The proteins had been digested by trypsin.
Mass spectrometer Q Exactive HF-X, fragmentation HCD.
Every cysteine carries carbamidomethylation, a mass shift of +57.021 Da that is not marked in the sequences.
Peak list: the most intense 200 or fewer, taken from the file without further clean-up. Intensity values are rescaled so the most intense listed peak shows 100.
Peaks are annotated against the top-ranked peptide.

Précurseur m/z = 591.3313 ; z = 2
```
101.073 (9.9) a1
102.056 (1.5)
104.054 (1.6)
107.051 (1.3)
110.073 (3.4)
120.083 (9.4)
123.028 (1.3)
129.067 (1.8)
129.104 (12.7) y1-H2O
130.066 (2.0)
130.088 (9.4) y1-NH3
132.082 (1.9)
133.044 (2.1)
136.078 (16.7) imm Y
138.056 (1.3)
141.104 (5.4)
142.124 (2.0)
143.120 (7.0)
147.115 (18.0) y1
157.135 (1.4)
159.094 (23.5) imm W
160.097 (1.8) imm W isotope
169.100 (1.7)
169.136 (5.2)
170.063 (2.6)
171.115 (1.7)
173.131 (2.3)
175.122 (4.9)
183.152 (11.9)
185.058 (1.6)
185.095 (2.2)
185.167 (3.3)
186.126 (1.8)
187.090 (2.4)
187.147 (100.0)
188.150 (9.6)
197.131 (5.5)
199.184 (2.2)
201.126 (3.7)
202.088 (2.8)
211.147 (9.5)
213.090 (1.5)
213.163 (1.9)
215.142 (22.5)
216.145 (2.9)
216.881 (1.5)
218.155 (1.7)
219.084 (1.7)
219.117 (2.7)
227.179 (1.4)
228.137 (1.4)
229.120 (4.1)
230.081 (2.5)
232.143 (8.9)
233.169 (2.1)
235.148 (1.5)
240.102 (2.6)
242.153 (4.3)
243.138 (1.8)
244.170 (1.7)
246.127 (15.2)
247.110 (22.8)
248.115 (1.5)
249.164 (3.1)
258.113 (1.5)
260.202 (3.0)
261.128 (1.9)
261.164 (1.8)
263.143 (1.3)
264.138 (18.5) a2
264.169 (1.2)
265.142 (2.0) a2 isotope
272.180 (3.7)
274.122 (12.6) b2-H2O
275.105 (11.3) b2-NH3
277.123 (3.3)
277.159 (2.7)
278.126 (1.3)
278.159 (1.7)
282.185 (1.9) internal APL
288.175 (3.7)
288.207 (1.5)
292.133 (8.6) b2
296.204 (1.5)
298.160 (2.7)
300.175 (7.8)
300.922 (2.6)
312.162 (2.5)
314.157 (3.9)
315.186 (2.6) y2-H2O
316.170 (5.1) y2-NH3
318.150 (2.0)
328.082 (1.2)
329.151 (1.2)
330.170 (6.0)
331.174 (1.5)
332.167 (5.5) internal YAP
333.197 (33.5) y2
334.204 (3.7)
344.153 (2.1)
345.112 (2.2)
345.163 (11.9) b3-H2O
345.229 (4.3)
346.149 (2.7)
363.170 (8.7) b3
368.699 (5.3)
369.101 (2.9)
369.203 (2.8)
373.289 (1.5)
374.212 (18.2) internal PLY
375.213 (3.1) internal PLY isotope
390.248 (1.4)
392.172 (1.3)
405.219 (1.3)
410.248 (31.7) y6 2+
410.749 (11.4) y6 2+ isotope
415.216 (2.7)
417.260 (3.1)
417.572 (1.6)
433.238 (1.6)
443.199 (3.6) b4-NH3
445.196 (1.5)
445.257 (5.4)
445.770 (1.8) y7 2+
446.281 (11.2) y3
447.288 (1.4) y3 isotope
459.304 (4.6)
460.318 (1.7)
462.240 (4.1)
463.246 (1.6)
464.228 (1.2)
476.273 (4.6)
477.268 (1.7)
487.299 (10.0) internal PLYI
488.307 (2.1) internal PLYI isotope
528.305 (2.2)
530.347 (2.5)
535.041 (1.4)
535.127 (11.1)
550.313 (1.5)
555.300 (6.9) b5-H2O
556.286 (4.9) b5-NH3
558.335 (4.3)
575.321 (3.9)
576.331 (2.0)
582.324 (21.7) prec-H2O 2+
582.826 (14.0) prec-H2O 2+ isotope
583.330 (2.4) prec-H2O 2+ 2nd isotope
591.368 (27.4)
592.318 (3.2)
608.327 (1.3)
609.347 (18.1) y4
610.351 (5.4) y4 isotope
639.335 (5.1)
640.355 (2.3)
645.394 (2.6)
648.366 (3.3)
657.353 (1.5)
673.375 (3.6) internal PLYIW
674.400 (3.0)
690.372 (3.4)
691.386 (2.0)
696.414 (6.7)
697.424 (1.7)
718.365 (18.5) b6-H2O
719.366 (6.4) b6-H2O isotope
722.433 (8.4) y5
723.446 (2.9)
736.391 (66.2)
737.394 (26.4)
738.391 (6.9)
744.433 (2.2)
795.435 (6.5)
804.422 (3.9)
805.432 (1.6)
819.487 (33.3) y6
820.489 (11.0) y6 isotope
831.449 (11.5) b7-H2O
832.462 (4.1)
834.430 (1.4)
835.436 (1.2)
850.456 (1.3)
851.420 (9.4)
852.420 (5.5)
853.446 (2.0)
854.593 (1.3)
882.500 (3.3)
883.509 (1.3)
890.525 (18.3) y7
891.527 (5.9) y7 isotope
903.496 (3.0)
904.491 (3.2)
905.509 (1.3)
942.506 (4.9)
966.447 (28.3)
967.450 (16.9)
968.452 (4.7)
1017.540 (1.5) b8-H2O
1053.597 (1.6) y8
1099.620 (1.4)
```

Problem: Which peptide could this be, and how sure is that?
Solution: QYAPLYIWK
Conf.: secure
Alternative assignments: none in contention

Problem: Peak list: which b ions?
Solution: b2 and b3.